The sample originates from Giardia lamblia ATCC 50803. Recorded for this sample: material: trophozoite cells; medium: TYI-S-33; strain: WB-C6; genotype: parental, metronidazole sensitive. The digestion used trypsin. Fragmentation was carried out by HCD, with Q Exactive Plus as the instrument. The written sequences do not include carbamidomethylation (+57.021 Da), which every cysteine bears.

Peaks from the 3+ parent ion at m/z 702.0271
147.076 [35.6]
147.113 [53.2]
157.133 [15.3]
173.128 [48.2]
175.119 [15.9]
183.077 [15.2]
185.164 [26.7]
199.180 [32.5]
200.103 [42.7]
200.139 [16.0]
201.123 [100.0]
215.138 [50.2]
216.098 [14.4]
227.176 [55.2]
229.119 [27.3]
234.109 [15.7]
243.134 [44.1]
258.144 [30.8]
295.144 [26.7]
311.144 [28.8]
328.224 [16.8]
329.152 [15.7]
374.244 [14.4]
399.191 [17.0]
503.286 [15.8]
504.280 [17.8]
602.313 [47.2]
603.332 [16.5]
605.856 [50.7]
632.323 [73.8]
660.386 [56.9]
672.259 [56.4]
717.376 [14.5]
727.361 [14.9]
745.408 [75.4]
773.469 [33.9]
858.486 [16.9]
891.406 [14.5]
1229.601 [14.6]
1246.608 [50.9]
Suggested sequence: LSSATGDILGDTDLIENLEK
Confidence: 90%
Modifications: none; Elemental formula: C89H150N22O36; Error: +0.6 ppm; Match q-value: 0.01; From protein: Outer-arm dynein beta (GL50803_0017243B, A0A644FF90); Species: Giardia intestinalis
What each peak is:
y1	147.113
y4	503.286
y5	632.323
y6	745.408
y7	858.486
y11	1246.608
b2	201.123
y2-H2O	258.144
y11-NH3	1229.601
b8-H2O	727.361
a2	173.128